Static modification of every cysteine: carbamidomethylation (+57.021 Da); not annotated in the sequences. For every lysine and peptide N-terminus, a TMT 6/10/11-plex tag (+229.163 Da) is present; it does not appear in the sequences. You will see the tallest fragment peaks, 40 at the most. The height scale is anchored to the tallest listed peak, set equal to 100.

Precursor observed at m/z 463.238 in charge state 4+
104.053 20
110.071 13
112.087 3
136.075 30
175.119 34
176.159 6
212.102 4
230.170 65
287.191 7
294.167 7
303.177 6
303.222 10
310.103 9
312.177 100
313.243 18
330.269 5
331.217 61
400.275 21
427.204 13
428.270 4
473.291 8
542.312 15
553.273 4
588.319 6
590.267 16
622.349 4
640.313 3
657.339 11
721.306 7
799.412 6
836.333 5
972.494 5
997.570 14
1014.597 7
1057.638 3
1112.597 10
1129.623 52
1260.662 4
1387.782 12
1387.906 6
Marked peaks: 104.053 immonium M; 110.071 immonium H; 112.087 immonium R-NH3; 136.075 immonium Y; 175.119 y1; 212.102 int. PN; 230.170 cleaved tag; 294.167 y2-H2O; 303.222 a1; 312.177 y2; 331.217 b1; 400.275 a2; 427.204 y3; 428.270 b2; 473.291 int. DK; 542.312 b3; 588.319 int. DKD; 590.267 y4; 640.313 b4-NH3; 657.339 b4; 721.306 y5; 799.412 int. PNDKD; 836.333 y6; 997.570 b5-NH3; 1014.597 b5; 1112.597 b6-NH3; 1129.623 b6; 1260.662 b7
Best match: TPNDKDMYDHR (prob. 99%)
Elemental formula: C73[13C]8H126N20[15N]2O25S | Calculated monoisotopic mass: 1848.9194 Da | Intensity explained: 87% | Protein match: VWA N-terminal domain-containing protein (NEMVEDRAFT_v1g3943, A7T278) | Protein's organism: Nematostella vectensis | Observed mass: 1848.923 Da | Residues whose order the peaks leave open: none

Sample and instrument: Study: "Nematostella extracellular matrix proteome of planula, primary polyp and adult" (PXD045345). Taxonomy: Nematostella vectensis. Sample details: material: decellularized mesoglea (extracellular matrix). Proteins were subjected to digestion with trypsin. MS/MS acquired on Q Exactive.